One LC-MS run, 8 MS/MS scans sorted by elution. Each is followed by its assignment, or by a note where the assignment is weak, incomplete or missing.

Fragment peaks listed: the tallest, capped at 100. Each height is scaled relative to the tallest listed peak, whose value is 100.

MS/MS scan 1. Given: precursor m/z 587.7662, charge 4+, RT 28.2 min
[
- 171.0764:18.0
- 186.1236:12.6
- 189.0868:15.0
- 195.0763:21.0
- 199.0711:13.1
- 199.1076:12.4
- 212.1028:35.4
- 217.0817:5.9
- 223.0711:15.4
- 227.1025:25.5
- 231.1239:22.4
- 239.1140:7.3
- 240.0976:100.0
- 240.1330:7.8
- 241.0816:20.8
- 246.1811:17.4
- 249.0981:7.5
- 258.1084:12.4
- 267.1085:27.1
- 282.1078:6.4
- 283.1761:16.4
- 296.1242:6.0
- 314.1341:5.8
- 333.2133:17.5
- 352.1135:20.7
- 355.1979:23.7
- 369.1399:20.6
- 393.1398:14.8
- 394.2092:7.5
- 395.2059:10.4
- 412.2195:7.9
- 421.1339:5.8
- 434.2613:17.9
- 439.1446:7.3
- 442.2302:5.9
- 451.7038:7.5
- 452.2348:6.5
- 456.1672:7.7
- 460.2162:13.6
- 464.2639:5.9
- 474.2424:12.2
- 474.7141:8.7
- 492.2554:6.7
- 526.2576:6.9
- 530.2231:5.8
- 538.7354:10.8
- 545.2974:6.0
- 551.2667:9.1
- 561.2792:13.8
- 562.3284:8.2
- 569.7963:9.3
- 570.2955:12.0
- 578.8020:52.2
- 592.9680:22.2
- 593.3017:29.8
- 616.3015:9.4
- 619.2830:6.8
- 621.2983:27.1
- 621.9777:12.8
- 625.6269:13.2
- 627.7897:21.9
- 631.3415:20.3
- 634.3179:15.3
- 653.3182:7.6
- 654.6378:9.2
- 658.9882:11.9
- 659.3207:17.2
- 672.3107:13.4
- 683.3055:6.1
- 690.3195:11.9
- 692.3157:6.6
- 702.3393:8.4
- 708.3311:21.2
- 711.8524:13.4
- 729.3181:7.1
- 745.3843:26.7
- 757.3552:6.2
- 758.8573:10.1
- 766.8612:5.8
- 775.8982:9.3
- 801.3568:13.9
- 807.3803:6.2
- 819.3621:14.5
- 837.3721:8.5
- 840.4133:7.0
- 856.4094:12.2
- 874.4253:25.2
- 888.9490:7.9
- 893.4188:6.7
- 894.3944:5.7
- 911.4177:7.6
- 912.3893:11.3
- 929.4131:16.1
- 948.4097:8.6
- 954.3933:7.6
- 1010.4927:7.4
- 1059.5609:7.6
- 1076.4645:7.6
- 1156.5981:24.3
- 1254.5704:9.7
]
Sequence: EQESPEKHEPGKENS[Phospho]QTSVK (0.98)
Monoisotopic mass: 2347.0329 Da
Fragment assignments: 171.0764 = internal-TS-H2O, 186.1236 = internal-GK, 189.0868 = internal-TS, 199.0711 = internal-ES-H2O, 199.1076 = internal-PE-CO, 217.0817 = internal-ES, 227.1025 = internal-PE, 239.1140 = internal-HE-CO, 240.0976 = b2-H2O, 241.0816 = b2-NH3, 246.1811 = y2, 249.0981 = internal-HE-H2O, 258.1084 = b2, 267.1085 = internal-HE, 283.1761 = internal-PGK, 296.1242 = internal-ESP-H2O, 314.1341 = internal-ESP, 333.2133 = y3, 355.1979 = internal-PEK, 369.1399 = b3-H2O, 395.2059 = internal-EKH, 412.2195 = internal-EPGK, 434.2613 = y4, 442.2302 = internal-SPEK, 492.2554 = internal-PEKH, 538.7354 = b9-H2O++, 545.2974 = y5-NH3, 578.8020 = y11-H3PO4++, 619.2830 = y11-NH3++, 621.2983 = internal-PEKHE, 625.6269 = y16+++, 627.7897 = y11++, 631.3415 = y6-H3PO4, 654.6378 = y17+++, 683.3055 = y12-H2O++, 692.3157 = y12++, 711.8524 = y13-H3PO4++, 729.3181 = y6, 745.3843 = y7-H3PO4, 775.8982 = y14-H3PO4++, 801.3568 = b14-H2O++, 840.4133 = y15-H3PO4++, 874.4253 = y8-H3PO4, 888.9490 = y16-H3PO4++, 948.4097 = b8-NH3, 954.3933 = y8-H2O, 1076.4645 = b9-H2O, 1156.5981 = y11-H3PO4, 1254.5704 = y11

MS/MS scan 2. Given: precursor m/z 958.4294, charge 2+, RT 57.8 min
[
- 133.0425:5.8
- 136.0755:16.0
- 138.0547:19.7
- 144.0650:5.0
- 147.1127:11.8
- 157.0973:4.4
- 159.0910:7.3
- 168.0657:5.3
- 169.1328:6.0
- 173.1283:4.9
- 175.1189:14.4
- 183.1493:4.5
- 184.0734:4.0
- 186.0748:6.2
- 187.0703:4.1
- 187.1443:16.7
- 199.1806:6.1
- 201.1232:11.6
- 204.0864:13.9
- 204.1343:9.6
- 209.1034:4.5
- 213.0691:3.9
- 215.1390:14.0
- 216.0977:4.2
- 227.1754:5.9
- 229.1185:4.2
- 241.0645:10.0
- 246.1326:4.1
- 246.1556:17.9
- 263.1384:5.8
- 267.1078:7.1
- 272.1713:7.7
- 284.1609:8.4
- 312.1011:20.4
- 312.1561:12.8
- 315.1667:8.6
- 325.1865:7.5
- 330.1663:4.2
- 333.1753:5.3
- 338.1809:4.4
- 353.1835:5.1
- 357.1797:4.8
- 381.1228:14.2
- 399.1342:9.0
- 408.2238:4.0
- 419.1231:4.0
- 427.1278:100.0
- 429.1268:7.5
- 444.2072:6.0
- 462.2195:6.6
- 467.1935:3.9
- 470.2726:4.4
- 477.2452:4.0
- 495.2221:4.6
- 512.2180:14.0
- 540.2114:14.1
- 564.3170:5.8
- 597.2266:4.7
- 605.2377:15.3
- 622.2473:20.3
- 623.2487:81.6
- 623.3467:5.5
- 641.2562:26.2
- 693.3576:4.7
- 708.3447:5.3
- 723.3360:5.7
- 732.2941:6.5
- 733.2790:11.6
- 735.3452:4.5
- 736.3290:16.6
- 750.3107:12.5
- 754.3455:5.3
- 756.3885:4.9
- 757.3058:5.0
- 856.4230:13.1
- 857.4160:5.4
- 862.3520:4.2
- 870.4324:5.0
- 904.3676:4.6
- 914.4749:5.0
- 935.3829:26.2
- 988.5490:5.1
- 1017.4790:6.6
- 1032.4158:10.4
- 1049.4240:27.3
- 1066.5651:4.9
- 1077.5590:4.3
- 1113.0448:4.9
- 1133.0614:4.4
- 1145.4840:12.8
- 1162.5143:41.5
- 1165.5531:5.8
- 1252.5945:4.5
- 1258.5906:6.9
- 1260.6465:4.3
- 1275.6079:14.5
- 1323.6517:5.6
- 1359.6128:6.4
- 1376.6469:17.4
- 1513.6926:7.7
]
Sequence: C[Pyro-carbamidomethyl]PADITILNGQQC[Carbamidomethyl]EEGK (0.75)
Fragment assignments: 133.0425 = imm(C(cam)), 147.1127 = y1, 187.0703 = internal-AD, 187.1443 = internal-IT-CO, 199.1806 = internal-IL-CO, 201.1232 = internal-DI-CO, 204.1343 = y2, 213.0691 = a2, 215.1390 = internal-IT, 227.1754 = internal-IL, 229.1185 = internal-DI, 241.0645 = b2, 312.1011 = b3, 312.1561 = internal-DIT-H2O, 315.1667 = y3-H2O, 330.1663 = internal-DIT, 333.1753 = y3, 399.1342 = a4, 419.1231 = internal-C[Carbamidomethyl]EE, 427.1278 = b4, 444.2072 = y4-H2O, 462.2195 = y4, 512.2180 = a5, 540.2114 = b5, 622.2473 = y5, 623.2487 = b6-H2O, 641.2562 = b6, 732.2941 = y6-H2O, 733.2790 = y6-NH3, 736.3290 = b7-H2O, 750.3107 = y6, 754.3455 = b7, 935.3829 = y8, 1032.4158 = y9-NH3, 1049.4240 = y9, 1145.4840 = y10-NH3, 1162.5143 = y10, 1258.5906 = y11-NH3, 1275.6079 = y11, 1359.6128 = y12-NH3, 1376.6469 = y12

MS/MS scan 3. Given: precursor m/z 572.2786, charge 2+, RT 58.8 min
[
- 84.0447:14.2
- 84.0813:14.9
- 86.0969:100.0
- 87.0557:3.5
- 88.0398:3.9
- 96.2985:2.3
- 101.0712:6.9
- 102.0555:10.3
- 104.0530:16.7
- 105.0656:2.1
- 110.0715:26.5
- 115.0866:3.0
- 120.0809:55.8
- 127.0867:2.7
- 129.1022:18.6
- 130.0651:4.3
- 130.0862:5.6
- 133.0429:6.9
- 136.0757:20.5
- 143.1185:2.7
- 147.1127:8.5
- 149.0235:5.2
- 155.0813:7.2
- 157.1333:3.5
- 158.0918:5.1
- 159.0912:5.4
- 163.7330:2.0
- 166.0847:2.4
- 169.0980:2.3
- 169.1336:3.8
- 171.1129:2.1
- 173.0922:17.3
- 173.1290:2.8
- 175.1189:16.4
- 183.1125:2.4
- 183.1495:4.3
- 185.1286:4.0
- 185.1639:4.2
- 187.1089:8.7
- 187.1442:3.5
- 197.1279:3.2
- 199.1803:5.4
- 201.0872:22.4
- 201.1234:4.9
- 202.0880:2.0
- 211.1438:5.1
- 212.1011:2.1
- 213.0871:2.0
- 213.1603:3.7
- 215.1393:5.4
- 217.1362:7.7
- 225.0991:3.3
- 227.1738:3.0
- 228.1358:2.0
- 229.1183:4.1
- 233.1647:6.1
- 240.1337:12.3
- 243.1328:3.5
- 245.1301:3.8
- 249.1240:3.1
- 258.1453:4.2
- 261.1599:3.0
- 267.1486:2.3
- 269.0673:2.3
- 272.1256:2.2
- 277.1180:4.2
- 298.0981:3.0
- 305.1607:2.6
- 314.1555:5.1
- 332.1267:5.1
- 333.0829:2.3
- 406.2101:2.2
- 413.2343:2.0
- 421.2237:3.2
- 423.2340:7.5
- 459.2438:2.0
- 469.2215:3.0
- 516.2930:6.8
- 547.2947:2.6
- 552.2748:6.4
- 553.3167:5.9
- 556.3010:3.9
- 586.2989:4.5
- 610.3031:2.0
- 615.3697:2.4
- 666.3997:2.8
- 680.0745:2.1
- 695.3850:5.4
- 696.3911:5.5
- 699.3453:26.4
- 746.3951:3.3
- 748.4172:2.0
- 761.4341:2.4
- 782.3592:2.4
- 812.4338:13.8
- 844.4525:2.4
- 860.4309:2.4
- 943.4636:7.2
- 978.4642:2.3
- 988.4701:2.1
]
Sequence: AEMLFETFR (0.99)
Monoisotopic mass: 1142.5430 Da
Fragment assignments: 84.0447 = imm(E-H2O), 86.0969 = imm(L/I), 102.0555 = imm(E), 104.0530 = imm(M), 120.0809 = imm(F), 158.0918 = y1-NH3, 173.0922 = a2, 175.1189 = y1, 201.0872 = b2, 202.0880 = b2 iso1, 217.1362 = internal-ML-CO, 233.1647 = internal-LF-CO, 245.1301 = internal-ML, 249.1240 = internal-TF, 261.1599 = internal-LF, 277.1180 = internal-FE, 305.1607 = y2-NH3, 332.1267 = b3, 406.2101 = y3-NH3, 423.2340 = y3, 552.2748 = y4, 699.3453 = y5, 812.4338 = y6, 943.4636 = y7

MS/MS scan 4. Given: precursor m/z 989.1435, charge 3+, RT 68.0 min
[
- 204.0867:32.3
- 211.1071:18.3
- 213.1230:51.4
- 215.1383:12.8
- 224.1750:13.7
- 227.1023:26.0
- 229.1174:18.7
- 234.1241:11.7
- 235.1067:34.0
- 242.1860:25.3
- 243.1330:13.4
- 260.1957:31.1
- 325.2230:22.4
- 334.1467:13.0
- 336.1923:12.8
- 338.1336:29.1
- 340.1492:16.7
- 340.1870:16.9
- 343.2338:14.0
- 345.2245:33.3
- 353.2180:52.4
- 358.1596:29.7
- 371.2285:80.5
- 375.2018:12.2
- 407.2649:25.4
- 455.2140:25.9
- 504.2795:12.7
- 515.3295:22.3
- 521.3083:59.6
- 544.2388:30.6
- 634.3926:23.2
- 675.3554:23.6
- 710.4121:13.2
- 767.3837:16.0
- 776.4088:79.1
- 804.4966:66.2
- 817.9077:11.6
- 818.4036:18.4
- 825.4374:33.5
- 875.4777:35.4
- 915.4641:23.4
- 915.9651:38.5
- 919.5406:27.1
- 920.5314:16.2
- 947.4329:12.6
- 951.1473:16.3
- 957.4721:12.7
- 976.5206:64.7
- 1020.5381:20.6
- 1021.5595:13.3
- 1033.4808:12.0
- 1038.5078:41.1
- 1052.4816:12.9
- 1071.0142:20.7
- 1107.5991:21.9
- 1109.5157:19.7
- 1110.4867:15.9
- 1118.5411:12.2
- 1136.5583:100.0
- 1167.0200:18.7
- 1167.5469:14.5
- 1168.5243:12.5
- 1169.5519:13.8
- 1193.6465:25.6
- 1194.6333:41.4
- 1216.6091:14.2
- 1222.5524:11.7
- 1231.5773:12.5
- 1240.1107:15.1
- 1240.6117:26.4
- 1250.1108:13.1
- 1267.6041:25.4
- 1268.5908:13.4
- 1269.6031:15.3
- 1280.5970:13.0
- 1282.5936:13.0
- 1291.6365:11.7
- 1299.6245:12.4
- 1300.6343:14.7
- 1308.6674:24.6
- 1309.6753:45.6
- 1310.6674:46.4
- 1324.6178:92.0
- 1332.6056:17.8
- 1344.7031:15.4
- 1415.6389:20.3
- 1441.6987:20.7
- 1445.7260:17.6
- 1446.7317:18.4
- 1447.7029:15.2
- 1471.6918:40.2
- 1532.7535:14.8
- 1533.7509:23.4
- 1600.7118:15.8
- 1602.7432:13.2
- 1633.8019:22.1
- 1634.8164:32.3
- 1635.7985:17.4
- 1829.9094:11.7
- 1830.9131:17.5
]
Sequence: KIEPELDGSS[Phospho]PVTSHDSSTNGLINFIK (0.70); else KIEPELDGS[Phospho]SPVTSHDSSTNGLINFIK (0.25)
Too few site-determining ions to place the modification firmly.
Fragment assignments (best match): 224.1750 = b2-H2O, 242.1860 = b2, 260.1957 = y2, 340.1492 = internal-ELD-H2O, 340.1870 = internal-IEP, 343.2338 = a3, 353.2180 = b3-H2O, 358.1596 = internal-ELD, 371.2285 = b3, 375.2018 = internal-INF, 407.2649 = y3, 455.2140 = internal-PELD, 504.2795 = y4-NH3, 521.3083 = y4, 634.3926 = y5, 710.4121 = b6, 804.4966 = y7, 825.4374 = b7, 915.4641 = y17++, 915.9651 = y17++ iso1, 1033.4808 = y19-H2O++, 1038.5078 = b10-H3PO4, 1071.0142 = y20++, 1193.6465 = y11, 1291.6365 = y12-NH3, 1308.6674 = y12, 1332.6056 = b12, 1415.6389 = b13-H2O, 1445.7260 = y13, 1446.7317 = y13 iso1, 1532.7535 = y14, 1533.7509 = y14 iso1, 1633.8019 = y15, 1634.8164 = y15 iso1, 1829.9094 = y17, 1830.9131 = y17 iso1

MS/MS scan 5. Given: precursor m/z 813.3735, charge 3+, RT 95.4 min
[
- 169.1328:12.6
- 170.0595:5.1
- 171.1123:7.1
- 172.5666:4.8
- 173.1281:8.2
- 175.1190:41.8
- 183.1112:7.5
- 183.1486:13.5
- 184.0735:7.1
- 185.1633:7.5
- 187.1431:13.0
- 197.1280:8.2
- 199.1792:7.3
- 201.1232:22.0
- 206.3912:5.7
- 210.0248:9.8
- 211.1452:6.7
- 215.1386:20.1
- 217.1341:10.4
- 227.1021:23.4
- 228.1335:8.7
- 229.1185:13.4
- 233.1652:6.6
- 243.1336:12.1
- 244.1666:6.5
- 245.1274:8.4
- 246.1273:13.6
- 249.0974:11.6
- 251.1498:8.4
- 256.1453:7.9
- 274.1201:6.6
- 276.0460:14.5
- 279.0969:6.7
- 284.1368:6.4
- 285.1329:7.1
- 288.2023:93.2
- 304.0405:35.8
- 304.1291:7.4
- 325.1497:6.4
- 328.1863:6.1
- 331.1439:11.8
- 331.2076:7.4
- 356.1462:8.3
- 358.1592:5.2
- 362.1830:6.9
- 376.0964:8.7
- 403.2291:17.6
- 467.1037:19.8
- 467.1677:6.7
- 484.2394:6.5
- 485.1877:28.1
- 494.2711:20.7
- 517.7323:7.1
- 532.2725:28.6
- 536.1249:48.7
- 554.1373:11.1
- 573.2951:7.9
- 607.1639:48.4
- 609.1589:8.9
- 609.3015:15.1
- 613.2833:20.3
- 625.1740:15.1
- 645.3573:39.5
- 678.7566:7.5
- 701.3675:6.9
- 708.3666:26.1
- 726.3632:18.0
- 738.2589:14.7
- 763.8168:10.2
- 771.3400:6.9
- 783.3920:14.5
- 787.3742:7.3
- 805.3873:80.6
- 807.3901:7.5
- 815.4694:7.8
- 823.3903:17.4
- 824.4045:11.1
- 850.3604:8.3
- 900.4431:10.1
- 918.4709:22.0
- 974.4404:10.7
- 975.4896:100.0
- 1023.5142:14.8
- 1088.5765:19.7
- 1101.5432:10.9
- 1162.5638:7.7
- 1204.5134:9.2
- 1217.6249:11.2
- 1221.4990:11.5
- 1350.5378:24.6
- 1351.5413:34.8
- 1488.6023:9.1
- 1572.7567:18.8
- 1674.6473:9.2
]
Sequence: C[Pyro-carbamidomethyl]C[Carbamidomethyl]YSALKPEEELGLC[Carbamidomethyl]LEDLR (0.90)
Monoisotopic mass: 2437.0964 Da
Fragment assignments: 171.1123 = internal-LG, 175.1190 = y1, 201.1232 = internal-DL-CO, 215.1386 = internal-EL-CO, 227.1021 = internal-PE, 229.1185 = internal-DL, 243.1336 = internal-EL, 246.1273 = internal-LC[Carbamidomethyl]-CO, 274.1201 = internal-LC[Carbamidomethyl], 276.0460 = a2, 288.2023 = y2, 304.0405 = b2, 331.1439 = internal-GLC[Carbamidomethyl], 356.1462 = internal-PEE, 358.1592 = internal-LED, 403.2291 = y3, 467.1037 = b3, 484.2394 = internal-KPEE, 485.1877 = internal-PEEE, 532.2725 = y4, 536.1249 = b4-H2O, 554.1373 = b4, 607.1639 = b5-H2O, 625.1740 = b5, 645.3573 = y5, 738.2589 = b6, 787.3742 = y6-H2O, 805.3873 = y6, 918.4709 = y7, 975.4896 = y8, 1088.5765 = y9, 1217.6249 = y10, 1221.4990 = b10, 1350.5378 = b11, 1351.5413 = b11 iso1, 1572.7567 = y13

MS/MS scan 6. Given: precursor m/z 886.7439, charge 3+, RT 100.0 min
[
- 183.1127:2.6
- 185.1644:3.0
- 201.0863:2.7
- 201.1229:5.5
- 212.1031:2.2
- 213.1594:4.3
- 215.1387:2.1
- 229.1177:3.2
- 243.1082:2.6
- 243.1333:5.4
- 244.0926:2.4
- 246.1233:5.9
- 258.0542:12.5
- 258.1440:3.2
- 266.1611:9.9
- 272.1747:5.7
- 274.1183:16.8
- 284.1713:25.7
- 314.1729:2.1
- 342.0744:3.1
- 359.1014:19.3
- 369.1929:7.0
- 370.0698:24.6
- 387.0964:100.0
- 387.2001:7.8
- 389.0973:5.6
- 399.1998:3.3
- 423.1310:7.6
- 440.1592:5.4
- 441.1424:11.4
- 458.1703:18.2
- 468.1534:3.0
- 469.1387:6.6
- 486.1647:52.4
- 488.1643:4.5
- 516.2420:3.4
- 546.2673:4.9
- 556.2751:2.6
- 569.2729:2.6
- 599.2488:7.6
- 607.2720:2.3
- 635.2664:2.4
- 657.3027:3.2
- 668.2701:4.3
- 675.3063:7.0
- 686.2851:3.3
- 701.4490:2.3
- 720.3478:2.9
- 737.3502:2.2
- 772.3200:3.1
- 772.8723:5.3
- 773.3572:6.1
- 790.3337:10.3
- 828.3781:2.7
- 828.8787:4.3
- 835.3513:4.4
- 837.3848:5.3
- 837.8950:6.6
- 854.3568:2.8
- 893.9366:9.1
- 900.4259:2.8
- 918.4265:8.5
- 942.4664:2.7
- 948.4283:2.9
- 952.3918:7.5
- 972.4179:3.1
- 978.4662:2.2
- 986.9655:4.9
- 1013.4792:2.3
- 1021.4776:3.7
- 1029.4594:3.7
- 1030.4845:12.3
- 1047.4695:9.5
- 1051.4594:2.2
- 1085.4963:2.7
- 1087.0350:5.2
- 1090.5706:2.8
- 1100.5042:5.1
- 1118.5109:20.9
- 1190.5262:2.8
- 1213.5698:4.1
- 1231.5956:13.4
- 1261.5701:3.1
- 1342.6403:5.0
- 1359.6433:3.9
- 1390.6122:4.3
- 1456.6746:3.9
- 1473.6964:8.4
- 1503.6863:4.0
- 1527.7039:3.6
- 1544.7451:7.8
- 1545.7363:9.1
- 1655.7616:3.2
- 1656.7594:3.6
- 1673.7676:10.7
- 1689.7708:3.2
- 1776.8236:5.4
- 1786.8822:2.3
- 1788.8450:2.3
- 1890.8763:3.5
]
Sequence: C[Carbamidomethyl]N[Ammonia-loss]EVLSWLEANQLAEKDEFDHK (0.75)
Fragment assignments: 183.1127 = internal-LS-H2O, 185.1644 = internal-VL-CO, 201.0863 = internal-EA, 201.1229 = internal-LS, 213.1594 = internal-VL, 215.1387 = internal-LE-CO, 229.1177 = internal-EV, 243.1082 = internal-NQ, 243.1333 = internal-LE, 246.1233 = internal-SW-CO, 258.0542 = b2, 258.1440 = internal-EK, 266.1611 = y2-H2O, 274.1183 = internal-SW, 284.1713 = y2, 314.1729 = internal-LEA, 359.1014 = a3, 369.1929 = internal-LSW-H2O, 370.0698 = b3-NH3, 387.0964 = b3, 387.2001 = internal-LSW, 399.1998 = y3, 458.1703 = a4, 468.1534 = b4-H2O, 469.1387 = b4-NH3, 486.1647 = b4, 516.2420 = internal-SWLE, 546.2673 = y4, 599.2488 = b5, 657.3027 = y5-H2O, 668.2701 = b6-H2O, 675.3063 = y5, 686.2851 = b6, 737.3502 = y12++, 772.3200 = y6-H2O, 772.8723 = y13++, 790.3337 = y6, 828.3781 = y14-H2O++, 828.8787 = y14-NH3++, 837.3848 = y14++, 854.3568 = b7-H2O, 893.9366 = y15++, 900.4259 = y7-H2O, 918.4265 = y7, 978.4662 = y16-NH3++, 986.9655 = y16++, 1021.4776 = y17-H2O++, 1029.4594 = y8-H2O, 1030.4845 = y17++, 1047.4695 = y8, 1087.0350 = y18++, 1100.5042 = y9-H2O, 1118.5109 = y9, 1213.5698 = y10-H2O, 1231.5956 = y10, 1342.6403 = y11-NH3, 1359.6433 = y11, 1456.6746 = y12-NH3, 1473.6964 = y12, 1527.7039 = y13-NH3, 1544.7451 = y13, 1545.7363 = y13 iso1, 1655.7616 = y14-H2O, 1656.7594 = y14-NH3, 1673.7676 = y14, 1786.8822 = y15

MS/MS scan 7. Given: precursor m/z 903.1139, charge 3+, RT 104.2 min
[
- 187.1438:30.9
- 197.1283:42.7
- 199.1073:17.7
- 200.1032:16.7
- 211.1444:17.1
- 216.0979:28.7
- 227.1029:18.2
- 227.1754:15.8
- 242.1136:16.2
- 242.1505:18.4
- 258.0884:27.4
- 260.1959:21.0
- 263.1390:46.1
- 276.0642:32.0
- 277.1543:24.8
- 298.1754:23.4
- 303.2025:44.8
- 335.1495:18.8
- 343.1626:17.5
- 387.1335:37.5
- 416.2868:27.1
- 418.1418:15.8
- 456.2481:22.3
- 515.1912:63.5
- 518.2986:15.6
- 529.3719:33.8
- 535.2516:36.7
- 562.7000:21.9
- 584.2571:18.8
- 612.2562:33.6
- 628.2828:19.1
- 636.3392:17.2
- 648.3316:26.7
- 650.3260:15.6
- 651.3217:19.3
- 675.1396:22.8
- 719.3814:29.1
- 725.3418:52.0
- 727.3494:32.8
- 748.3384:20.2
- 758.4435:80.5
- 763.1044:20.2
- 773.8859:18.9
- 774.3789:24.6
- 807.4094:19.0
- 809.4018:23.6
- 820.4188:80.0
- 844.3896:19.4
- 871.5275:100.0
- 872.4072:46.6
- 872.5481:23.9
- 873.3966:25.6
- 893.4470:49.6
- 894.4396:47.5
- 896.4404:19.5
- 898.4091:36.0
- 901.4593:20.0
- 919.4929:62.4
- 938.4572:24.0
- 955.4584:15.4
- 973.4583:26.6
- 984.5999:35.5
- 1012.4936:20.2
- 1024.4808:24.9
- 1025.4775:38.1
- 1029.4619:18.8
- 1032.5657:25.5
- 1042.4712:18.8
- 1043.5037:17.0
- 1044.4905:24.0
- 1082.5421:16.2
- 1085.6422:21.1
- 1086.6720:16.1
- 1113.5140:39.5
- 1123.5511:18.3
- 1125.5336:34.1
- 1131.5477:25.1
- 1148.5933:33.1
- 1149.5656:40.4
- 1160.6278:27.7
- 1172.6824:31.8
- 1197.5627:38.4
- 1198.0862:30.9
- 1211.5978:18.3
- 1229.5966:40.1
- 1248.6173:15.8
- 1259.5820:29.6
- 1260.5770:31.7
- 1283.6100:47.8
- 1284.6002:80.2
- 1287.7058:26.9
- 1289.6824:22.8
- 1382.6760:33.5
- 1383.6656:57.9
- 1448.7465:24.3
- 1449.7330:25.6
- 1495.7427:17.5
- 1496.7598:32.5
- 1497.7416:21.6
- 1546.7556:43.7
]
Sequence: TNMQHLFTSAQC[Carbamidomethyl]DSTLINDLLGVK isolated at M+1 (0.99)
Monoisotopic mass: 2705.3153 Da
Fragment assignments: 216.0979 = b2, 303.2025 = y3, 343.1626 = internal-IND, 416.2868 = y4, 456.2481 = internal-LIND, 529.3719 = y5, 584.2571 = a5, 612.2562 = b5, 725.3418 = b6, 758.4435 = y7, 871.5275 = y8, 872.4072 = b7, 955.4584 = b8-H2O, 973.4583 = b8, 984.5999 = y9, 1042.4712 = b9-H2O, 1085.6422 = y10, 1113.5140 = b10-H2O, 1172.6824 = y11, 1259.5820 = b11, 1260.5770 = b11 iso1, 1287.7058 = y12

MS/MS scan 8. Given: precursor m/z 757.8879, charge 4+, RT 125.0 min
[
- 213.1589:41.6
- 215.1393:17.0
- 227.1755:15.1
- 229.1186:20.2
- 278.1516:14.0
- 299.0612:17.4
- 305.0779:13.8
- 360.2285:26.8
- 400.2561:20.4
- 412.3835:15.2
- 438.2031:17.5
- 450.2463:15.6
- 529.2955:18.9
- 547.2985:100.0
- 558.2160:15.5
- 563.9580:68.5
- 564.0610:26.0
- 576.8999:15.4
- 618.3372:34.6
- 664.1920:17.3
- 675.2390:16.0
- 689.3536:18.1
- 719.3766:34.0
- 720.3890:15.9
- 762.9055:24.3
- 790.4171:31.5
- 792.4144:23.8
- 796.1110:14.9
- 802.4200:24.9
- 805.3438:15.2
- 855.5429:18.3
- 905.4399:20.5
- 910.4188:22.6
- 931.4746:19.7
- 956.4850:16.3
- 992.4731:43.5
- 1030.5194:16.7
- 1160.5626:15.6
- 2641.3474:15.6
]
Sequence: VIFYPAPGDGALLLASYTWSDATAPFAGR isolated at M+1 (0.90)
Monoisotopic mass: 3026.5178 Da
Fragment assignments: 213.1589 = b2, 360.2285 = b3, 450.2463 = y4, 547.2985 = y5, 618.3372 = y6, 719.3766 = y7, 790.4171 = y8, 905.4399 = y9, 992.4731 = y10, 1160.5626 = y11-H2O

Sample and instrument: The analysed material came from Ovis aries. Sample conditions: strain: hair sheep. The protease used was trypsin. Source instrument: Q Exactive Plus.